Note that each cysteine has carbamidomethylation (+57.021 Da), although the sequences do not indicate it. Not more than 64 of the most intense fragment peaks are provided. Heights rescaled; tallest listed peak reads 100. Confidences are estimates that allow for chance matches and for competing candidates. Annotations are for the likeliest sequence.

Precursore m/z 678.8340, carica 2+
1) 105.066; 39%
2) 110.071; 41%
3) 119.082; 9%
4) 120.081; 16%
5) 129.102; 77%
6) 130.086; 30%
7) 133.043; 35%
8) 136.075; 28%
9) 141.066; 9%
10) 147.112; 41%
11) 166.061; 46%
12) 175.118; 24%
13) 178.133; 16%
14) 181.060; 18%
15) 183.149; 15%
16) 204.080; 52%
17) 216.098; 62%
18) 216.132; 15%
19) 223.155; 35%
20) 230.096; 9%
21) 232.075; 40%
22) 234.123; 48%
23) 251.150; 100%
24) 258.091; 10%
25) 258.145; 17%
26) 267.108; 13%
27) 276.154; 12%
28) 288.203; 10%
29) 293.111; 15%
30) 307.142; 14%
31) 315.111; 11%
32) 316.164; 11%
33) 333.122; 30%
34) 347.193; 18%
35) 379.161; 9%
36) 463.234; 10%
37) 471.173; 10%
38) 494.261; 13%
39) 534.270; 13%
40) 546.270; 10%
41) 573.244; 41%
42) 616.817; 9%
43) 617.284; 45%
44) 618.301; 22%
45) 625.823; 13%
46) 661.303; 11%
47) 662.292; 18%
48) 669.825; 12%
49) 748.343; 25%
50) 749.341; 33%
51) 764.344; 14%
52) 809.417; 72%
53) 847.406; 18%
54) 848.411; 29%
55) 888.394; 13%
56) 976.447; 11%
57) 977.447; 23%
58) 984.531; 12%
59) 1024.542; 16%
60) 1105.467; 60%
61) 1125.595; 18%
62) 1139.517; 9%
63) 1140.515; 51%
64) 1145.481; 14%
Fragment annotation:
  147.112 y1
  276.154 y2
  347.193 y3
  494.261 y4
  809.417 y7
  1024.542 y9
  1125.595 y10
  232.075 b2
  333.122 b3
  129.102 y1-H2O
  130.086 y1-NH3
  258.145 y2-H2O
  315.111 b3-H2O
  133.043 a1
  204.080 a2
  669.825 precursor-H2O++
  316.164 int PAF
  463.234 int PAFF
  534.270 int PAFFA
  120.081 immonium F
Likeliest peptide: CATSKPAFFAEK [confident]
Molecular formula: C61H93N15O18S
Error: -0.7 ppm
Cleavages seen: 7 of 11
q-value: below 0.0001
Neutral mass: 1355.653 Da
Looks chimeric with: SQYEVMAEQNR, charge 2, m/z 677.81; its peaks: y1 175.118, b2 216.098, b3 379.161, y6 748.343, y7 847.406, y8 976.447, y9 1139.517

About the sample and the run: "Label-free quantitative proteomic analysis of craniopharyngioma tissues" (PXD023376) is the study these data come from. The origin of the sample is Homo sapiens. Conditions of this sample: material: tumor tissue; clinical group: adamantinomatous craniopharyngioma. The protease used was trypsin. How were the spectra acquired? On Q Exactive Plus, using HCD.